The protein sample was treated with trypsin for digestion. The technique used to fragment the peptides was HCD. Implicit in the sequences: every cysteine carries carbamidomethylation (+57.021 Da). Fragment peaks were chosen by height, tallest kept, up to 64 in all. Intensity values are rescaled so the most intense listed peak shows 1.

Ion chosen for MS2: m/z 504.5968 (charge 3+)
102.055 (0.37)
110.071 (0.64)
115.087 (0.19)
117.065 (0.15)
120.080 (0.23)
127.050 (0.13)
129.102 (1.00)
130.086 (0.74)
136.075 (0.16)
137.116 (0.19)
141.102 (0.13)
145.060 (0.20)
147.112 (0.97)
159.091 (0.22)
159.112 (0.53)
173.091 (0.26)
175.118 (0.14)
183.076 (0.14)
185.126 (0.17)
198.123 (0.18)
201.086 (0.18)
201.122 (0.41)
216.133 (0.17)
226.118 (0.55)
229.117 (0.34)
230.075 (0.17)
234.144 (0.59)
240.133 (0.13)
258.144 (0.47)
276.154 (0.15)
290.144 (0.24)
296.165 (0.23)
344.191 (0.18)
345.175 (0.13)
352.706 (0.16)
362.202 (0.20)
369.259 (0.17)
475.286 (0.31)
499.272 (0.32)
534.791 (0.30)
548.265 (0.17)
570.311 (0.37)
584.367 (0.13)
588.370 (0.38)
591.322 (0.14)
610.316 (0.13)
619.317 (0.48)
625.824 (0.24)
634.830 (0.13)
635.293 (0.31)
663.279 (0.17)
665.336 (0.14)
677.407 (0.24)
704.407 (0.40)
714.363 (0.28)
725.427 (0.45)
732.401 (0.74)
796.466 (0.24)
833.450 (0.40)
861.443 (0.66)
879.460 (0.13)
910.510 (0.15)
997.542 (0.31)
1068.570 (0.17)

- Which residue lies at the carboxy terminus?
  K (lysine).

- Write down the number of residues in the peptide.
  Residue count: 15.

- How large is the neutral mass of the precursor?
  By the relation M = (m/z − 1.00728) × 3, M is 1510.769 Da.

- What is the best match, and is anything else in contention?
  1) GSVEAASNAHLLQSK (confidence 0.99)

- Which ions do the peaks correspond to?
  y1 147.112
y2 234.144
y3 362.202
y4 475.286
y5 588.370
y6 725.427
y7 796.466
y8 910.510
y9 997.542
y9^2 499.272
y10 1068.570
y10^2 534.791
y11^2 570.311
y12^2 634.830
b2 145.060
y1-H2O 129.102
y1-NH3 130.086
y3-H2O 344.191
y3-NH3 345.175
y3-NH3^2 173.091
y12-H2O^2 625.824
b2-H2O 127.050
b3-H2O 226.118
a2 117.065
a3 216.133
internal-EA-H2O 183.076
internal-EA 201.086
internal-VE-CO 201.122
internal-VE 229.117
immonium E 102.055
immonium H 110.071

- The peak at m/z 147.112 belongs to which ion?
  m/z 147.112: y1, the last residue (K), charge 1+.